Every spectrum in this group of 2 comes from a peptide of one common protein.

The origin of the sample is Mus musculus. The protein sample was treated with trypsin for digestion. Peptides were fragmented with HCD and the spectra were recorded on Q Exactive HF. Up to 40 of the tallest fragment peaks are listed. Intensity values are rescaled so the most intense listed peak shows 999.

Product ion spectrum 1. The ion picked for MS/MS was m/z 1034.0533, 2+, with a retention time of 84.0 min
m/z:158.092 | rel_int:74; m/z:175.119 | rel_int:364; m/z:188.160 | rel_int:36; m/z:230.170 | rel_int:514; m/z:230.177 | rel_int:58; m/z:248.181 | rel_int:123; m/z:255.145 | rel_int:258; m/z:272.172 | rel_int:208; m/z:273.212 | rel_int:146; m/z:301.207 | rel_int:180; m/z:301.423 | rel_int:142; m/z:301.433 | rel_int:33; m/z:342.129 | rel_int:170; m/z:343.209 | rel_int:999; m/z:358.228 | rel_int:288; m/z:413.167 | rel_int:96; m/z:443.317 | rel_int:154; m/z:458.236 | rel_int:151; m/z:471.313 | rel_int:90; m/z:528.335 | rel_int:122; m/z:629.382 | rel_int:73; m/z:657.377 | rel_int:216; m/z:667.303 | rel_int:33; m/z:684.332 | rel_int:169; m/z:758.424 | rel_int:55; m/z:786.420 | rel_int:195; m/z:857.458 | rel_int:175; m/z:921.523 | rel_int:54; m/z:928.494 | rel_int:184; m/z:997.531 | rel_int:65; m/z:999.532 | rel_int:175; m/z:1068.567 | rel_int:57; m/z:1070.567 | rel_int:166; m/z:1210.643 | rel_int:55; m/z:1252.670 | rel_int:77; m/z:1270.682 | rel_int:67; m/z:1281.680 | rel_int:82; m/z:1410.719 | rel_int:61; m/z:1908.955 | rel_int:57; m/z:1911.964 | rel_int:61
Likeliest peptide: (tmt)-AGLGEEAAAALSIPEDAPR, probability 99%
Fragment annotation: 158.092 = y1-NH3, 175.119 = y1, 230.170 = cleaved tag, 255.145 = y2-NH3, 272.172 = y2, 273.212 = a1, 301.207 = b1, 342.129 = internal PED, 343.209 = y3, 358.228 = b2, 413.167 = internal PEDA, 443.317 = a3, 458.236 = y4, 471.313 = b3, 528.335 = b4, 629.382 = a5, 657.377 = b5, 667.303 = y6-NH3, 684.332 = y6, 758.424 = a6, 786.420 = b6, 857.458 = b7, 928.494 = b8, 997.531 = y9, 999.532 = b9, 1068.567 = y10, 1070.567 = b10, 1210.643 = y12, 1252.670 = b12-H2O, 1270.682 = b12, 1281.680 = y13, 1410.719 = y14

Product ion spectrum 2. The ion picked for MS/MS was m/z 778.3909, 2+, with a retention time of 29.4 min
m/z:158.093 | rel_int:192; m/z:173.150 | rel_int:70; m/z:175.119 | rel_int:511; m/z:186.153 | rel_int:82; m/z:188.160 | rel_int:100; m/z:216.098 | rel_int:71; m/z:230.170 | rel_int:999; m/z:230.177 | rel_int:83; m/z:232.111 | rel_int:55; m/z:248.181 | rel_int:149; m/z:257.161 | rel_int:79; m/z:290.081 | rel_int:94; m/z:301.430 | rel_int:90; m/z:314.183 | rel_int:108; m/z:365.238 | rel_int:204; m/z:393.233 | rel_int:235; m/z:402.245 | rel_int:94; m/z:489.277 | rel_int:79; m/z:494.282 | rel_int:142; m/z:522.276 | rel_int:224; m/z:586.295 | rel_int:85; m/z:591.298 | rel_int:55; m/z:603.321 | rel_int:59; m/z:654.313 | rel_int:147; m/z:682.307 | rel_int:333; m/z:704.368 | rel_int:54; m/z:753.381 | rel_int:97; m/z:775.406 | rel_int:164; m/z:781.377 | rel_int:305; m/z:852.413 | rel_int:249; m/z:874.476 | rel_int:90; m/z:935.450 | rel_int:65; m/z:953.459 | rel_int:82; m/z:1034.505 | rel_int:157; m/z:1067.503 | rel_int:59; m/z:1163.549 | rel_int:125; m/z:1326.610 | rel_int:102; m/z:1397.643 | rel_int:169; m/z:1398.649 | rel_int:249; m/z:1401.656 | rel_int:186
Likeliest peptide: (tmt)-YEC(cam)VATNSAGVR, probability 99%
Fragment annotation: 158.093 = y1-NH3, 175.119 = y1, 216.098 = internal TN, 230.170 = cleaved tag, 257.161 = y2-NH3, 290.081 = internal EC(cam), 314.183 = y3-NH3, 365.238 = a1, 393.233 = b1, 402.245 = y4, 489.277 = y5, 494.282 = a2, 522.276 = b2, 586.295 = y6-NH3, 603.321 = y6, 654.313 = a3, 682.307 = b3, 704.368 = y7, 753.381 = a4, 775.406 = y8, 781.377 = b4, 852.413 = b5, 874.476 = y9, 935.450 = b6-H2O, 953.459 = b6, 1034.505 = y10, 1067.503 = b7, 1163.549 = y11

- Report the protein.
  Receptor-type tyrosine-protein phosphatase S (Ptprs, B0V2N1).